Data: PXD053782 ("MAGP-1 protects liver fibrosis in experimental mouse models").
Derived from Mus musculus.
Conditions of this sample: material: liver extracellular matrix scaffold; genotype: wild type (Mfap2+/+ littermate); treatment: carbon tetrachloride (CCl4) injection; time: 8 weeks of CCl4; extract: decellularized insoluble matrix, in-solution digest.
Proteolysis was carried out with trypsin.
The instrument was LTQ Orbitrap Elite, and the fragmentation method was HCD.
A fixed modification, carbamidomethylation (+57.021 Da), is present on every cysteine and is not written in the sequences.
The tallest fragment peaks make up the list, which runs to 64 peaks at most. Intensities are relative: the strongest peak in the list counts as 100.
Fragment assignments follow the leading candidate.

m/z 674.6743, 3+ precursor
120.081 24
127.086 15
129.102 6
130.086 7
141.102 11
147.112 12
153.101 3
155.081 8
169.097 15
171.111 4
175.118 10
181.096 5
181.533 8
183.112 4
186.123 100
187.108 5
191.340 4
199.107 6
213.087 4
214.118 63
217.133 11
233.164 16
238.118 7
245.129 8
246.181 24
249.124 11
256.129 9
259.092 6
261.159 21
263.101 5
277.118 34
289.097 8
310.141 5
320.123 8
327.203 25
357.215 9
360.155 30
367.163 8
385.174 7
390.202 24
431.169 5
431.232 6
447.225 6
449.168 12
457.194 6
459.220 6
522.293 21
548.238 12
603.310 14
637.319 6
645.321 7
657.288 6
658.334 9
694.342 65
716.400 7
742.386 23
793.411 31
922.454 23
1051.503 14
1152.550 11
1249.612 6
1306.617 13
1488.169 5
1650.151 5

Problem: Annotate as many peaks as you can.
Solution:
147.112 y1 +K
246.181 y2 +V
522.293 y4 +FE
637.319 y5 +D
694.342 y6 +G
793.411 y7 +V
922.454 y8 +E
1051.503 y9 +E
1152.550 y10 +T
1249.612 y11 +P
1306.617 y12 +G
214.118 b2 +NV
327.203 b3 +I
603.310 b5 +FE
716.400 b6 +I
129.102 y1-H2O
130.086 y1-NH3
357.215 y3-H2O
186.123 a2
127.086 int(GP-CO)
155.081 int(GP)
171.111 int(IG)
181.096 int(PT-H2O)
199.107 int(PT)
233.164 int(IF-CO)
238.118 int(GPT-H2O)
249.124 int(FE-CO)
256.129 int(GPT)
259.092 int(EE)
261.159 int(IF)
263.101 int(DF)
277.118 int(FE)
320.123 int(GDF)
385.174 int(GPTE)
390.202 int(IFE)
447.225 int(FEIG)
449.168 int(GDFE)
457.194 int(PTEE)
120.081 imm. F

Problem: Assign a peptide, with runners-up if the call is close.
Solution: NVIFEIGPTEEVGDFEVK
P(correct): 99%

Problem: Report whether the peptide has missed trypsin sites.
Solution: None present.

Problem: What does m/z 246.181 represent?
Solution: m/z 246.181 corresponds to y2, i.e. the last 2 residues (VK), charge 1+.